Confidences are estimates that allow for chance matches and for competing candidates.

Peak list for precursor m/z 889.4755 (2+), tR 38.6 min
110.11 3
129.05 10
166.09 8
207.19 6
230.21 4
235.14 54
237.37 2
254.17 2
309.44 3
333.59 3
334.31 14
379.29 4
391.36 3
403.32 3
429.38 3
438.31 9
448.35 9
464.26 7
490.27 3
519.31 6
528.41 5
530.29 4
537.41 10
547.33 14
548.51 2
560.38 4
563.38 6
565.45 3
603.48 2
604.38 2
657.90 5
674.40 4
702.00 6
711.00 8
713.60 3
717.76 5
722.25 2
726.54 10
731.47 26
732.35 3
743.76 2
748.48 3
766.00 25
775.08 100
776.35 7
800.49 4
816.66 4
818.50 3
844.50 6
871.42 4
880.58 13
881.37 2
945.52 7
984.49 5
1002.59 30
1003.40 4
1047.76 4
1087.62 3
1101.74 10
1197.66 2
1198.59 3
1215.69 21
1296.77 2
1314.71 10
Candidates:
1. TKPHVNVGTIGHVD(-h2o)HGK 0.85
2. something unlisted 0.15
Mods: dehydration on D14
Chemical formula: C78H124N26O22
Mass error: -1.1 ppm
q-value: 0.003
Measured neutral mass: 1776.936 Da
Order not shown by the fragments: T1-K2, D14-K17
Peak identities: 438.31 = y(4); 537.41 = y(5); 674.40 = y(6); 731.47 = y(7); 844.50 = y(8); 945.52 = y(9); 1002.59 = y(10); 1101.74 = y(11); 1215.69 = y(12); 1314.71 = y(13); 657.90 = y(13)(2+); 726.54 = y(14)(2+); 775.08 = y(15)(2+); 230.21 = b(2); 563.38 = b(5); 776.35 = b(7); 1047.76 = b(10); 129.05 = y(1)-H2O; 519.31 = y(5)-H2O; 984.49 = y(10)-H2O; 1197.66 = y(12)-H2O; 1198.59 = y(12)-NH3; 1296.77 = y(13)-H2O; 766.00 = y(15)-H2O(2+); 1087.62 = b(11)-NH3; 748.48 = a(7); 880.58 = parent-H2O(2+); 110.11 = immonium H; 732.35 = y(7)+i; 1003.40 = y(10)+i

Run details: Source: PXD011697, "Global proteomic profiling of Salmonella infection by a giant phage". The study asks whether mass spectrometry can characterise the proteome of the giant Salmonella phage SPN3US during liquid infection of Salmonella Typhimurium. Cultures were infected with phage or mock-infected with buffer and sampled at several time points after infection. Whole-cell proteins were separated by SDS-PAGE and each lane was cut into slices for LC-MS/MS. Recorded for this sample: organism: Salmonella enterica serovar Typhimurium; material: cells; medium: M9CA medium with glucose. Cleaved with trypsin. Acquisition was done on Orbitrap Fusion Lumos. Fragment m/z values are accurate only to about 0.5.